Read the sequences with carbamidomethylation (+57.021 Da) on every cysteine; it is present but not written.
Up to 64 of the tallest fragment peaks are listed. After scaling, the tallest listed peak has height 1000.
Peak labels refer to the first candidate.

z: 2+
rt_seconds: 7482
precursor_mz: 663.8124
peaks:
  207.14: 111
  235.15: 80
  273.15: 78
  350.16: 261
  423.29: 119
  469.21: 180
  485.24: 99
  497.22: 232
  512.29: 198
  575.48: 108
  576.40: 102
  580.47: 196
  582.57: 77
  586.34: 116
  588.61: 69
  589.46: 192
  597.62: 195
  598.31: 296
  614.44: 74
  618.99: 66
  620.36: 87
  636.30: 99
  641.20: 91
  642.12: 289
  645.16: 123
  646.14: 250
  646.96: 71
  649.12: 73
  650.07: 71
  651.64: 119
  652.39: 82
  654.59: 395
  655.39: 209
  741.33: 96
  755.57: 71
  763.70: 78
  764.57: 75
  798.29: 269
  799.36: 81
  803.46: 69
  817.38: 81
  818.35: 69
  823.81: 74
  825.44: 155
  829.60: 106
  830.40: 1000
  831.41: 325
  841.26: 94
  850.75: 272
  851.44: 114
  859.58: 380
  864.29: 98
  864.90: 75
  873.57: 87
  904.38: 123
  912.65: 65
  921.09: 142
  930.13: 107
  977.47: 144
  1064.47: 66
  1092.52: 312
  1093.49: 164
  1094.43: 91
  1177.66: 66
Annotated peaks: 423.29 y4; 586.34 y5; 830.40 y7; 977.47 y8; 1092.52 y9; 620.36 y10++; 235.15 b2; 350.16 b3; 497.22 b4; 741.33 b6; 904.38 b7; 598.31 b10++; 1177.66 b10-H2O; 207.14 a2; 469.21 a4; 654.59 precursor-H2O++; 831.41 y7 13C; 1093.49 y9 13C
Leading candidate: SFDFPFYGHPL
How sure: firm, 99%
Other candidates: none
Modifications: none
Chemical formula: C67H83N13O16
Precursor error: +1.6 ppm
Backbone bonds with an ion: 7 of 10
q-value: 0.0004
Protein: Plexin domain-containing protein 1 (PLXDC1, Q8IUK5)

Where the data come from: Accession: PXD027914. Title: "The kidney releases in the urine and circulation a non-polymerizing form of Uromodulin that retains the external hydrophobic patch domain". Biological source: Homo sapiens. Recorded for this sample: method: Orbitrap Fusion Lumos, chymotrypsin digest, CID. Proteins were cut into peptides with chymotrypsin. The technique used to fragment the peptides was CID. MS2 resolution: low (0.5 m/z tolerance).